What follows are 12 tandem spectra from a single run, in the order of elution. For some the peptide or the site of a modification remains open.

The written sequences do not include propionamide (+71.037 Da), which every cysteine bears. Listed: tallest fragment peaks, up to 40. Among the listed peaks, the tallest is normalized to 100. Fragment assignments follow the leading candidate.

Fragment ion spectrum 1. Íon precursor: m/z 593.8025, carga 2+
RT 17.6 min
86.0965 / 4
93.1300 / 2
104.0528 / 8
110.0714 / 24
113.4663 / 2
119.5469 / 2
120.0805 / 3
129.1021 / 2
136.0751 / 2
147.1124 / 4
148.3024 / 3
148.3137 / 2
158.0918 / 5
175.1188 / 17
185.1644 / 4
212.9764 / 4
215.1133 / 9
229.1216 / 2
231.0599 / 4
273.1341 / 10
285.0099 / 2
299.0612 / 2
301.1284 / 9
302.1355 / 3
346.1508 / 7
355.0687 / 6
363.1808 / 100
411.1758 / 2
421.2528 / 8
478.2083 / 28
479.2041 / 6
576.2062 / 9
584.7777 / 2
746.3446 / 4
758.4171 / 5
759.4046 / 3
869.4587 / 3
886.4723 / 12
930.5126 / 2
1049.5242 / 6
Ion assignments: 175.1188 y1, 758.4171 y7, 886.4723 y8, 1049.5242 y9, 301.1284 b2, 158.0918 y1-NH3, 411.1758 b3-H2O, 273.1341 a2, 86.0965 L/I immonium, 110.0714 H immonium, 136.0751 Y immonium
Call: HYQTGQSLPR
Confidence: 0.90
Calculated mass: 1185.5891 Da
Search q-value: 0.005
Organism: Bos taurus
Measured neutral mass: 1185.590 Da

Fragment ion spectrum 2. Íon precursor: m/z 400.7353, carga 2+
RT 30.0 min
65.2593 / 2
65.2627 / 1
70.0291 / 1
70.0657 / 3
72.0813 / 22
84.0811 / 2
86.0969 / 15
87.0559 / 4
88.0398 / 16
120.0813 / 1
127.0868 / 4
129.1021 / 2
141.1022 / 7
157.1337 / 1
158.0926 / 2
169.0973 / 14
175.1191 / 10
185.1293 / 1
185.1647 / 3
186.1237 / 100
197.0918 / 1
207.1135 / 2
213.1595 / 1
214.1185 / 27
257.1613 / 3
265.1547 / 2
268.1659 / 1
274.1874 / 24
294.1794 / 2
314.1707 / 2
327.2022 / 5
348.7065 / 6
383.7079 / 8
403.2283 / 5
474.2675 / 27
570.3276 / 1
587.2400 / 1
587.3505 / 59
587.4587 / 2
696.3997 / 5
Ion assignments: 175.1191 y1, 274.1874 y2, 403.2283 y3, 474.2675 y4, 587.3505 y5, 294.1794 y5++, 214.1185 b2, 327.2022 b3, 158.0926 y1-NH3, 257.1613 y2-NH3, 570.3276 y5-NH3, 197.0918 b2-NH3, 87.0559 a1, 186.1237 a2, 157.1337 internal LA-CO, 185.1293 internal LA, 185.1647 internal VL-CO, 213.1595 internal VL, 314.1707 internal LAE, 72.0813 V immonium, 86.0969 L/I immonium
Call: NVLAEVR
Confidence: 0.99
Calculated mass: 799.4552 Da
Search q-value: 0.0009
Organism: Bos taurus
Measured neutral mass: 799.456 Da

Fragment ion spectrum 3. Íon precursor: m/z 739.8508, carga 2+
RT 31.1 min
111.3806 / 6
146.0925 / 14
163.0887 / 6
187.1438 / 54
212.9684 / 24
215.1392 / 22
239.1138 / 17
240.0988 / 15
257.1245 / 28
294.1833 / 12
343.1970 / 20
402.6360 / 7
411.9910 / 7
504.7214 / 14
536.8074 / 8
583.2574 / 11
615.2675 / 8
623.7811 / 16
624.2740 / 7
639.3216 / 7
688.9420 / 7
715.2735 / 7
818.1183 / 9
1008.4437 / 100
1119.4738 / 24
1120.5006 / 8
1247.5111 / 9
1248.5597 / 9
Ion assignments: 294.1833 y2, 583.2574 y4, 1008.4437 y8, 504.7214 y8++, 215.1392 b2, 343.1970 b3, 1119.4738 y9-NH3, 623.7811 y10-H2O++, 624.2740 y10-NH3++, 187.1438 a2, 257.1245 internal QQ, 715.2735 internal PAEQCD
Call: TIQQPAEQCDFK
Confidence: 0.90
Calculated mass: 1477.6871 Da
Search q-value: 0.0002
Measured neutral mass: 1477.687 Da

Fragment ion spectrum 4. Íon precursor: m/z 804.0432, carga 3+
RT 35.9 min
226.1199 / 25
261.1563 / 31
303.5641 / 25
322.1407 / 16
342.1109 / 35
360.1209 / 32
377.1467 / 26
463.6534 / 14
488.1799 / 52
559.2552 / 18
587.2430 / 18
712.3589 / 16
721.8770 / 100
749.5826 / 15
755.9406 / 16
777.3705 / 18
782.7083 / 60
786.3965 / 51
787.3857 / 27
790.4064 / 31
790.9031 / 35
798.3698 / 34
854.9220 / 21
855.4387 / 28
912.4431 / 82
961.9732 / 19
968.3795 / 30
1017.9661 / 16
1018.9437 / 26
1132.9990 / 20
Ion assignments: 261.1563 y2, 721.8770 y12++, 790.4064 y13++, 854.9220 y14++, 912.4431 y15++, 961.9732 y16++, 360.1209 b3, 488.1799 b4, 587.2430 b5, 968.3795 b8, 1018.9437 b17++, 342.1109 b3-H2O, 559.2552 a5, 782.7083 prec-CH4SO+++, 798.3698 prec-NH3+++, 226.1199 internal PQ, 377.1467 internal TM(ox)Q, 790.9031 y13++ iso1
Call: (pyro)-QTM(ox)QVDEHPRPQTTMEQLNK
Confidence: 0.90
Calculated mass: 2409.1053 Da
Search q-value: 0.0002
Organism: Bos taurus
Measured neutral mass: 2409.108 Da

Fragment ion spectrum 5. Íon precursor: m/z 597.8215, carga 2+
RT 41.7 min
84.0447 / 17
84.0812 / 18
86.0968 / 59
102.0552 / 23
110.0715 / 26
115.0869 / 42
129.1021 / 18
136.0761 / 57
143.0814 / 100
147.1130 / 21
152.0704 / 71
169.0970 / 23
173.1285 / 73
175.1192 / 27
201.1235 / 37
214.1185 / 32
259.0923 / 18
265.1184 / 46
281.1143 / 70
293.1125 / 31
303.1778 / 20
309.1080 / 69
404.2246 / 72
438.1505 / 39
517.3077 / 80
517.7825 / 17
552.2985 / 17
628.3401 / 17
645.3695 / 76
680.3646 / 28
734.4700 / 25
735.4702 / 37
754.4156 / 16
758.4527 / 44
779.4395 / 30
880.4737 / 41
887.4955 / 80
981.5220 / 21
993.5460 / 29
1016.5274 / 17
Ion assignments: 147.1130 y1, 552.2985 y4, 680.3646 y5, 779.4395 y6, 880.4737 y7, 981.5220 y8, 143.0814 b2, 214.1185 b3, 129.1021 y1-H2O, 517.7825 y9-H2O++, 115.0869 a2, 84.0447 E-H2O immonium, 84.0812 K-NH3 immonium, 86.0968 L/I immonium, 102.0552 E immonium, 136.0761 Y immonium
Call: AAATTVQEYLK
Confidence: 0.99
Calculated mass: 1193.6292 Da
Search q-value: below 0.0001
Organism: Bos taurus
Measured neutral mass: 1193.628 Da

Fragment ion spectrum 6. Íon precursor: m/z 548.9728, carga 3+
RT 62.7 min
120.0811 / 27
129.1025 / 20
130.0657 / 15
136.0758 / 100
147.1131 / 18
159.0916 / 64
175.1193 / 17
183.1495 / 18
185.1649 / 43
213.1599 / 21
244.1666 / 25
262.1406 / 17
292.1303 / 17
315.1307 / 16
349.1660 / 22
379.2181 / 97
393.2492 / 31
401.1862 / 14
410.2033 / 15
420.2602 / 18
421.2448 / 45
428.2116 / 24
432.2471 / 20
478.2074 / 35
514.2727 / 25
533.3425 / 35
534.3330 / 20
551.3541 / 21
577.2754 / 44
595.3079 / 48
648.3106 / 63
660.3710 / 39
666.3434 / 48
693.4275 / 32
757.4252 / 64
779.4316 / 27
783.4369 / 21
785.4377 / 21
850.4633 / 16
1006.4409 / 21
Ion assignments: 147.1131 y1, 244.1666 y2, 660.3710 y6, 757.4252 y7, 379.2181 y7++, 551.3541 b5, 129.1025 y1-H2O, 693.4275 y7-CH4SO, 595.3079 y11-H2O++, 420.2602 b4-H2O, 421.2448 b4-NH3, 533.3425 b5-H2O, 534.3330 b5-NH3, 783.4369 b7-H2O, 401.1862 internal PGVM(ox), 514.2727 internal PGVM(ox)L, 136.0758 Y immonium
Call: QPLVIYSSPGVM(ox)LPK
Confidence: 0.90
Calculated mass: 1643.8957 Da
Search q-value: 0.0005
Organism: Bos taurus
Measured neutral mass: 1643.897 Da
Apparently also in the isolation window: VINEPTAAALAYGLDK (3+, m/z 549.30): 213.1599 b2, 262.1406 y2, 432.2471 y4, 666.3434 y6, 779.4316 y7, 850.4633 y8

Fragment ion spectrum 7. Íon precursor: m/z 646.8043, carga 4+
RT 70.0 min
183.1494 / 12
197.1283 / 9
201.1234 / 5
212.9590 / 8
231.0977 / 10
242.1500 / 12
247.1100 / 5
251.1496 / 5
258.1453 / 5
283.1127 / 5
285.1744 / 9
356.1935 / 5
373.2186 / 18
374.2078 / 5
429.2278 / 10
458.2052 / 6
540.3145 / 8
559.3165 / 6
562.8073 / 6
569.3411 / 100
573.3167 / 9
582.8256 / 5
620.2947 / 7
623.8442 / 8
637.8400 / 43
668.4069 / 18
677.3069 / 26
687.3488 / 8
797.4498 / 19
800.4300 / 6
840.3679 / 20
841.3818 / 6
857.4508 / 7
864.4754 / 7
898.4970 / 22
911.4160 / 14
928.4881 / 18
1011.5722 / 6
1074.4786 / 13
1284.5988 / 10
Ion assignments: 620.2947 y5, 677.3069 y6, 840.3679 y7, 911.4160 y8, 1074.4786 y9, 1284.5988 y11, 258.1453 y2-NH3, 458.2052 b5-H2O
Call: SAMSVQSSLVM(ox)YPIYAYGSEEQK
Confidence: 0.80
Could also be: SAM(ox)SVQSSLVMYPIYAYGSEEQK, 0.05
The site of the modification is ambiguous.
Organism: Bos taurus
Measured neutral mass: 2583.188 Da
Apparently also in the isolation window: LQQAVM(ox)LGALTEVPVPTR (3+, m/z 647.03): 242.1500 b2, 373.2186 y3, 540.3145 b5, 569.3411 y5, 668.4069 y6, 687.3488 b6, 797.4498 y7, 800.4300 b7, 857.4508 b8, 898.4970 y8, 928.4881 b9

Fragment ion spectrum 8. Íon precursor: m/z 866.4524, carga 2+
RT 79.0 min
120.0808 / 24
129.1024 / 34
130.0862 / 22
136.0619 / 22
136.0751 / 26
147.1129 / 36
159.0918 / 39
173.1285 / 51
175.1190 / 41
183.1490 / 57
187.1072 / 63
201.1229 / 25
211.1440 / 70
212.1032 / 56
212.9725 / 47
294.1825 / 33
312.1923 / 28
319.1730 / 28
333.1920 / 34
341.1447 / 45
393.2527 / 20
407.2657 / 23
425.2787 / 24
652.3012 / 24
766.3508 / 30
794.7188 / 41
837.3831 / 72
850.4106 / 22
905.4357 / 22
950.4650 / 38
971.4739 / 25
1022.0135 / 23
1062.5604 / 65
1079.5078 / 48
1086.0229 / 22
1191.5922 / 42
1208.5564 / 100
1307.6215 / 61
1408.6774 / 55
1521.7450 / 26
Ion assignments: 175.1190 y1, 319.1730 y3, 652.3012 y6, 766.3508 y7, 837.3831 y8, 950.4650 y9, 1079.5078 y10, 1208.5564 y11, 1307.6215 y12, 1408.6774 y13, 1521.7450 y14, 211.1440 b2, 425.2787 b4, 407.2657 b4-H2O, 183.1490 a2, 173.1285 internal TV-CO, 201.1229 internal TV, 294.1825 internal PLT-H2O, 312.1923 internal PLT, 120.0808 F immonium
Call: LPLTVEEIANFGEGSR
Confidence: 0.99
Calculated mass: 1730.8839 Da
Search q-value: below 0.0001
Organism: Bos taurus
Measured neutral mass: 1730.890 Da

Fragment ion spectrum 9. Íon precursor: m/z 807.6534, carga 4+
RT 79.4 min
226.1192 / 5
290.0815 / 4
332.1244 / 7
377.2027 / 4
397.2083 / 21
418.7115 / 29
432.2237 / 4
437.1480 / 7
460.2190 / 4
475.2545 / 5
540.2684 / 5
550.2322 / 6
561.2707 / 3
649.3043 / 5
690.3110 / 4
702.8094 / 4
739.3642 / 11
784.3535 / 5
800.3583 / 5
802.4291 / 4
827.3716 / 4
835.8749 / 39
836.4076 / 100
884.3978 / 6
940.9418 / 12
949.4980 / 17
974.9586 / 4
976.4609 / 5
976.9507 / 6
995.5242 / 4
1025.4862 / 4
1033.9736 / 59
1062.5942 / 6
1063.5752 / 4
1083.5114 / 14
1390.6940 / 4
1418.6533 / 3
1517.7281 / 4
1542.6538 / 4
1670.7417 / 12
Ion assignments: 377.2027 y3, 540.2684 y4, 739.3642 y7, 836.4076 y8, 418.7115 y8++, 949.4980 y9, 475.2545 y9++, 1062.5942 y10, 290.0815 b2, 437.1480 b3, 550.2322 b4, 649.3043 b5, 800.3583 b14++, 1670.7417 b15, 835.8749 b15++, 884.3978 b16++, 940.9418 b17++, 976.4609 b18++, 1033.9736 b19++, 1083.5114 b20++, 827.3716 b15-NH3++, 226.1192 internal GAP, 397.2083 internal PIAD, 460.2190 internal PGAAY, 561.2707 internal PGAAYT
Call: DCFIVYQGHHGDVGAPIADVILPGAAYTEK
Confidence: 0.99
Calculated mass: 3226.5757 Da
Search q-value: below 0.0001
Organism: Bos taurus
Measured neutral mass: 3226.584 Da

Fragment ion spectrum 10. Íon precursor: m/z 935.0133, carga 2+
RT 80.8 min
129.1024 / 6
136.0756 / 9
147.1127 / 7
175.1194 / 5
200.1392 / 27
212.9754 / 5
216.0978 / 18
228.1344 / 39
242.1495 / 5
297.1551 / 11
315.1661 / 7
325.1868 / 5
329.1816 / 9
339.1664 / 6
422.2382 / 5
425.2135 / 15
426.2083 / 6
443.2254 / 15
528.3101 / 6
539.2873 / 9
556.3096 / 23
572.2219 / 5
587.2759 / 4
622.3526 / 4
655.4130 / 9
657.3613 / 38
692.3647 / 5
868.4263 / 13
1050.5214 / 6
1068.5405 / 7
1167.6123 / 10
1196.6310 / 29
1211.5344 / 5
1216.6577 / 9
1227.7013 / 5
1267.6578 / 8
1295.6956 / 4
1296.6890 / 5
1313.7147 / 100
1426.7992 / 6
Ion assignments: 147.1127 y1, 692.3647 y6, 1216.6577 y11, 1313.7147 y12, 657.3613 y12++, 1426.7992 y13, 228.1344 b2, 315.1661 b3, 443.2254 b4, 556.3096 b5, 129.1024 y1-H2O, 1295.6956 y12-H2O, 1296.6890 y12-NH3, 297.1551 b3-H2O, 425.2135 b4-H2O, 539.2873 b5-NH3, 200.1392 a2, 216.0978 internal SQ, 242.1495 internal QL, 325.1868 internal PVQ, 329.1816 internal LSQ, 422.2382 internal PPVQ, 622.3526 internal PPVQTV
Call: NLSQLPPVQTVMDSLVK
Confidence: 0.90
Calculated mass: 1868.0077 Da
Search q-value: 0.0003
Organism: Bos taurus
Measured neutral mass: 1868.012 Da

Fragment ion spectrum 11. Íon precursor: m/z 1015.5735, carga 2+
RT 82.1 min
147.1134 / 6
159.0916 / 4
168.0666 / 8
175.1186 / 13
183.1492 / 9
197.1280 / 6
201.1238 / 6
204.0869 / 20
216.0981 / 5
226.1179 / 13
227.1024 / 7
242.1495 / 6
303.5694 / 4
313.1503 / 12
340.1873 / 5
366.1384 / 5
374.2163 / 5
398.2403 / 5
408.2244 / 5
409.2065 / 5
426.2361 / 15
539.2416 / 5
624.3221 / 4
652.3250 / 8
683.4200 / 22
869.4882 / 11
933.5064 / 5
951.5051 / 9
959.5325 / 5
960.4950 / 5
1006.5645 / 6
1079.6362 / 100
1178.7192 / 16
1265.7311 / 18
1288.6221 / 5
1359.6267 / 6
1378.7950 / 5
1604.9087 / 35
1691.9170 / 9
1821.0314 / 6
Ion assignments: 175.1186 y1, 374.2163 y3, 683.4200 y6, 869.4882 y7, 1079.6362 y9, 1178.7192 y10, 1265.7311 y11, 1378.7950 y12, 1604.9087 y14, 1691.9170 y15, 426.2361 b4, 652.3250 b6, 951.5051 b9, 408.2244 b4-H2O, 409.2065 b4-NH3, 933.5064 b9-H2O, 183.1492 a2, 398.2403 a4, 1006.5645 prec-H2O++, 197.1280 internal VP, 201.1238 internal LS, 216.0981 internal QS, 226.1179 internal PQ, 227.1024 internal PE, 242.1495 internal LQ, 313.1503 internal PQS, 340.1873 internal PEL, 539.2416 internal PQSPE, 159.0916 W immonium
Call: LPQSPELSVPIWPVLQAR
Confidence: 0.99
Calculated mass: 2029.1360 Da
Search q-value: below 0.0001
Organism: Bos taurus
Measured neutral mass: 2029.132 Da

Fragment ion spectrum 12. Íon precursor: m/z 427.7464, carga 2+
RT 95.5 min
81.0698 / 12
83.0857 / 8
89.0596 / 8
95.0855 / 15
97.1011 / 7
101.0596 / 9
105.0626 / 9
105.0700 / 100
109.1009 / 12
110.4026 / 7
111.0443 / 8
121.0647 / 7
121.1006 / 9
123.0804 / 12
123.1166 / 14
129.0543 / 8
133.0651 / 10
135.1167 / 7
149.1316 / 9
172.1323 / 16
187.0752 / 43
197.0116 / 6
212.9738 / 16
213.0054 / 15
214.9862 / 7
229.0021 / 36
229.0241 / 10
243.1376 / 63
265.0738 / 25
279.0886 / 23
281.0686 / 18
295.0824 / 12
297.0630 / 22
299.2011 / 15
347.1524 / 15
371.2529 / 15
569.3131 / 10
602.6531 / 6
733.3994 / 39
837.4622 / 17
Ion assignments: 243.1376 b2
Call: EIHTARK
Confidence: 0.60
Measured neutral mass: 853.478 Da

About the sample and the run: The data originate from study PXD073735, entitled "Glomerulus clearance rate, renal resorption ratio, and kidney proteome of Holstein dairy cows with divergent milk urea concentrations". The origin of the sample is Bos taurus. Sample details: strain: German Holstein; material: kidney cortex and medulla; medium: total mixed ration, 15% crude protein. The digest was prepared with trypsin. Data were collected on Q Exactive HF.